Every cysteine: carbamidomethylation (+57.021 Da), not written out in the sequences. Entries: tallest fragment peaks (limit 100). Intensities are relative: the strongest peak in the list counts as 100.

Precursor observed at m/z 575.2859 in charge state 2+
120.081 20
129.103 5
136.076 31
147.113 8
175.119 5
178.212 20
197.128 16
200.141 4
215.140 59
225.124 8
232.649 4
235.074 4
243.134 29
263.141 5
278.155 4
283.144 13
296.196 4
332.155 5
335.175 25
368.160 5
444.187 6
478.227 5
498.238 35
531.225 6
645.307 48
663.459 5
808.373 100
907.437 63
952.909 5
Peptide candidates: {"ELVYFYGMK": "99%"}
Mass error: -0.3 ppm | Intensity explained: 83% | Cleavages seen: 7 of 8 | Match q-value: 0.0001 | Precursor neutral mass: 1148.557 Da
Fragment assignments:
ion	m/z
immonium F	120.081
y1-18	129.103
immonium Y	136.076
y1	147.113
a2	215.140
b2-18	225.124
b2	243.134
int(VY)	263.141
y2	278.155
y3	335.175
int(FYG)	368.160
y4	498.238
int(YFYG)	531.225
y5	645.307
y6	808.373
y7	907.437

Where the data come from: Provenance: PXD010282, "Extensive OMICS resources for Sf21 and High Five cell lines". Species in the dataset: Spodoptera frugiperda and Trichoplusia ni. Sample details: strain: High Five; material: cells; extract: tryptic peptides, high pH reversed-phase prefractionated; method: MaxQuant Andromeda peak list, HCD FTMS. The proteins had been digested by trypsin. Where isotope peaks gave a fragment's charge, it was converted to its singly charged m/z.